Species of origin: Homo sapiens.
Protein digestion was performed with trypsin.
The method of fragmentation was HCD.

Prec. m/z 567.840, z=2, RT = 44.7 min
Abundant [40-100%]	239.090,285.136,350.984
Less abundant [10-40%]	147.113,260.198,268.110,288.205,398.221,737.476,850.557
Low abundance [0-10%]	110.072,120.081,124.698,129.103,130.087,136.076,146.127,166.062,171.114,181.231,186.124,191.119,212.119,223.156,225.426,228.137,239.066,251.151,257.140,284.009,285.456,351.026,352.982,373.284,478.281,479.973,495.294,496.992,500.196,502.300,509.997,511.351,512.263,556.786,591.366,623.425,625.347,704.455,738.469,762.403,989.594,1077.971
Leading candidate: FHINIHILK
Assignment confidence: fairly confident
Could also be: none in contention
Modified residues: none
Theoretical neutral mass: 1133.6709 Da
Share of listed intensity explained: 37%
Protein: TNF receptor-associated factor 6 (TRAF6, Q9Y4K3)
Protein positions: 172-180
Organism: Homo sapiens
Stretches of unproven order: F1-H2
Identified fragments:
147.11  y1
260.20  y2
373.28  y3
623.43  y5
737.48  y6
850.56  y7
285.14  b2
398.22  b3
512.26  b4
625.35  b5
762.40  b6
129.10  y1-H2O
130.09  y1-NH3
257.14  a2
478.28  internal HINI
110.07  immonium H
120.08  immonium F